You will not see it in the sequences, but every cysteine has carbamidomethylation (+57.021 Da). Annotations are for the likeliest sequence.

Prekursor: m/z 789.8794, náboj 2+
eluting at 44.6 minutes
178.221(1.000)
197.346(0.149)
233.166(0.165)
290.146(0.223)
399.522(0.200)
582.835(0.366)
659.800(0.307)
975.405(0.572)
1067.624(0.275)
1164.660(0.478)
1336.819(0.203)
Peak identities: y2 at 290.146, y9 at 975.405, y11^2+ at 659.800, a2 at 233.166
Proposed sequence: FLTK(+114.04)GDNNAVDDR
Certainty: 90%
Not ruled out: nothing close
Precursor mass error: +0.5 ppm
Bond coverage: 3 of 12
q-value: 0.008

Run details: Taxonomy: Homo sapiens. Conditions of this sample: strain: HEK293T; material: cells; genotype: mysterin RZ finger mutant (H4509A) overexpression; extract: K-ε-GG ubiquitin remnant peptide enrichment. The proteins underwent trypsin digestion. The instrument in this experiment was Orbitrap Fusion Lumos; ions were fragmented by HCD.